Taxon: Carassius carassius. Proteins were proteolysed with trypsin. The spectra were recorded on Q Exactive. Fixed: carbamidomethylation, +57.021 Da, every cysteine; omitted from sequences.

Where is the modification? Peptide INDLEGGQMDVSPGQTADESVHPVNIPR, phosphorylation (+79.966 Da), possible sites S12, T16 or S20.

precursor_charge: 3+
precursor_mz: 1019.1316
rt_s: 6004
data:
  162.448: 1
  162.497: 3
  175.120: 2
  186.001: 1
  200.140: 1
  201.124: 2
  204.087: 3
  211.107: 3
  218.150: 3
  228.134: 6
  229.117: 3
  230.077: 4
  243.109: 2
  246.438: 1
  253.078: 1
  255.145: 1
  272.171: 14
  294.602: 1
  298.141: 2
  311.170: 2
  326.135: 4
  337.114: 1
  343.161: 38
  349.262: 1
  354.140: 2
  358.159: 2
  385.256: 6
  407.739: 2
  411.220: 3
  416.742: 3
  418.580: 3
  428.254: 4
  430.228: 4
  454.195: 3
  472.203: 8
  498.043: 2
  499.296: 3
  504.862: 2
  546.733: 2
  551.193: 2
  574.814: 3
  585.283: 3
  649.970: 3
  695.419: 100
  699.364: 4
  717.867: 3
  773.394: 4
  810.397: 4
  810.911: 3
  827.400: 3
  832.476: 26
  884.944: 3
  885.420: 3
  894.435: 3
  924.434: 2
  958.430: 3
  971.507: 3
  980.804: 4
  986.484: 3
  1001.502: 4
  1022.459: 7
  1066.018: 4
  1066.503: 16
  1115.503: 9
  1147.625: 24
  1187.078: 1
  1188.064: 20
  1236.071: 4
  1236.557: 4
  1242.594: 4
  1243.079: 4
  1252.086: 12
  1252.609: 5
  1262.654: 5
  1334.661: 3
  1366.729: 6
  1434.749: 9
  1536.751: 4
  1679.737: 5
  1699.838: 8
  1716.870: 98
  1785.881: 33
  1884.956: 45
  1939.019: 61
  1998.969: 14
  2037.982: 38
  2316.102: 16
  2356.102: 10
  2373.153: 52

The fragment evidence, y15++ at 810.397, y13+ at 1434.749 and y16+ at 1716.870, agrees with S12 but not with T16. Evidence: y10+ at 1147.625, y13+ at 1434.749 and y16+ at 1716.870. Fits S12. Does not fit S20. The position is S12, as in INDLEGGQMDVS[+79.9663]PGQTADESVHPVNIPR.

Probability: 95%
Fragment matches: 175.12 = y1+, 200.14 = a2+, 201.12 = int(DL-CO), 211.11 = b2-NH3+, 228.13 = b2+, 229.12 = int(DL), 230.08 = int(ND), 243.11 = int(GGQ), 255.15 = y2-NH3+, 272.17 = y2+, 311.17 = int(PVN), 326.14 = b3-NH3+, 343.16 = b3+, 358.16 = int(DLE), 385.26 = y3+, 416.74 = y7++, 472.20 = int(NDLE), 499.30 = y4+, 585.28 = b5+, 695.42 = y6+, 717.87 = y13++, 773.39 = y14-NH3++, 810.40 = y15++, 827.40 = b8+, 832.48 = y7+, 958.43 = b9+, 986.48 = precursor-H3PO4+++, 1066.02 = y20-H3PO4++, 1147.63 = y10+, 1187.08 = y23-H3PO4++, 1236.07 = y23++, 1262.65 = y11+, 1434.75 = y13+, 1699.84 = y16-NH3+, 1716.87 = y16+, 1785.88 = y17-H3PO4+, 1884.96 = y18-H3PO4+, 2316.10 = y22-H3PO4+, 2373.15 = y23-H3PO4+